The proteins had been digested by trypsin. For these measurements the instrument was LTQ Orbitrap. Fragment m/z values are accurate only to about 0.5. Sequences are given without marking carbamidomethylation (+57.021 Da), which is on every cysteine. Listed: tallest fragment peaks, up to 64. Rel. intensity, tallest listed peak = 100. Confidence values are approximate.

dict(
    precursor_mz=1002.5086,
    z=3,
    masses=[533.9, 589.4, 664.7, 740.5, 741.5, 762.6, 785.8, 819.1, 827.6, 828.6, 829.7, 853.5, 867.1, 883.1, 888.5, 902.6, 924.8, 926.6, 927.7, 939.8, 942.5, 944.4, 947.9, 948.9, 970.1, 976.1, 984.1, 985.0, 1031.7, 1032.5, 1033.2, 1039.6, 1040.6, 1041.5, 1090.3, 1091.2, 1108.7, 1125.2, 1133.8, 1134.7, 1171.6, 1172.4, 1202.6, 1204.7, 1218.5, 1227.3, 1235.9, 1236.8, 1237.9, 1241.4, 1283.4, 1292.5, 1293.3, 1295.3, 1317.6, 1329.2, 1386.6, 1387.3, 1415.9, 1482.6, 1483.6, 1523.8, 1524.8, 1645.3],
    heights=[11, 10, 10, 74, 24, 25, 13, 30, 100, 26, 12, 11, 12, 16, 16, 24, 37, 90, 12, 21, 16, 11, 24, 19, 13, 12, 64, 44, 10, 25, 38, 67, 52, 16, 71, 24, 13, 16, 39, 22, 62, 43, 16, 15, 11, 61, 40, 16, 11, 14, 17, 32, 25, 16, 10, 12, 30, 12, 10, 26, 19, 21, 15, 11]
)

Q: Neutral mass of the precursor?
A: M = (m/z − 1.00728) × 3 = 3004.504 Da.

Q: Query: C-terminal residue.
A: It is arginine (R).

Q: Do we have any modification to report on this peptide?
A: Modifications to report: none.

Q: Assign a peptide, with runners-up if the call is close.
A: YAGMLQYDGELKLPSHYLVSPPEIER
Certainty: very strong, 99%

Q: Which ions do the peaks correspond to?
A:
y15^3+: 589.4
y6: 740.5
y6 isotope: 741.5
y13^2+: 762.6
y14^2+: 819.1
y7: 827.6
y7 isotope: 828.6
y15^2+: 883.1
b16^2+: 902.6
y24^3+: 924.8
y8: 926.6
y8 isotope: 927.7
y16^2+: 939.8
b8: 942.5
b17^2+: 984.1
b18-H2O^2+: 1031.7
y9: 1039.6
y19^2+ or b19^2+: 1090.3
b20^2+: 1133.8
y20^2+: 1171.6
y10: 1202.6
y21^2+: 1235.9
y22-H2O^2+: 1283.4
y22^2+: 1292.5
b23^2+: 1295.3
y24^2+: 1386.6
b13: 1482.6
b13 isotope: 1483.6
y13: 1523.8
y13 isotope: 1524.8

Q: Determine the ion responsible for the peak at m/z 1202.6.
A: You are looking at y10 at m/z 1202.6, which corresponds to the last 10 residues (YLVSPPEIER), charge 1+.

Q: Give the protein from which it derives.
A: phosphoglycerate mutase (2,3-diphosphoglycerate-independent) (Os01g0817700, Q5QMK7), residues 315 to 340; it is shared, with other genes numbering 1.